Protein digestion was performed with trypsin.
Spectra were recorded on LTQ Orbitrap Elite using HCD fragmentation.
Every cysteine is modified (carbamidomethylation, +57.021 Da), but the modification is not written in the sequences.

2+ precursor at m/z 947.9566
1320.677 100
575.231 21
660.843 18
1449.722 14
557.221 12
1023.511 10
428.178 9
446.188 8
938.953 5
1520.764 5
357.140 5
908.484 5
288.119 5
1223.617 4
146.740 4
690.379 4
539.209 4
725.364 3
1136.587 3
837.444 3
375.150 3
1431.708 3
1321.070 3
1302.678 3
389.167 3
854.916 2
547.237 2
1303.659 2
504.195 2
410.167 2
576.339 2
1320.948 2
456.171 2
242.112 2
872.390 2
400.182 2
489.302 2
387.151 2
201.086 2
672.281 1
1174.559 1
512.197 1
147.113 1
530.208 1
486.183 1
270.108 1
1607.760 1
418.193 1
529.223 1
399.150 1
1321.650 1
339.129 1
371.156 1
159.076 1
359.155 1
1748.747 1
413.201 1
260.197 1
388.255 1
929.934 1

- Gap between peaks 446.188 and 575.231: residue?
  The two peaks differ by 129.043; this matches glutamate (E), residue mass 129.043.

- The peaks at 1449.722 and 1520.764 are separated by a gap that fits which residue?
  It works out to 71.042, which fits alanine (A) (residue mass 71.037).

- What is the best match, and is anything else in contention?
  ADTSAEPSLDAFNSTQIK 99%

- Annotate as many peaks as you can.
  {"1320.677": "y12", "575.231": "b6", "660.843": "y12++", "1449.722": "y13", "557.221": "b6-H2O", "1023.511": "y9", "428.178": "b5-H2O", "446.188": "b5", "938.953": "p-H2O++", "1520.764": "y14", "357.140": "b4-H2O", "908.484": "y8", "288.119": "b3", "1223.617": "y11", "690.379": "y6", "725.364": "y13++", "1136.587": "y10", "837.444": "y7", "375.150": "b4", "1431.708": "y13-H2O", "1302.678": "y12-H2O", "389.167": "int TSAE", "854.916": "y16++", "547.237": "a6", "1303.659": "y12-NH3", "576.339": "y5", "872.390": "b9", "489.302": "y4", "201.086": "int AE", "672.281": "b7", "147.113": "y1", "270.108": "b3-H2O", "418.193": "a5", "159.076": "a2", "413.201": "int PSLD", "260.197": "y2", "388.255": "y3"}

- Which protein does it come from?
  RNA-binding post-transcriptional regulator cip1 (cip1, O42923), residues 164 to 181.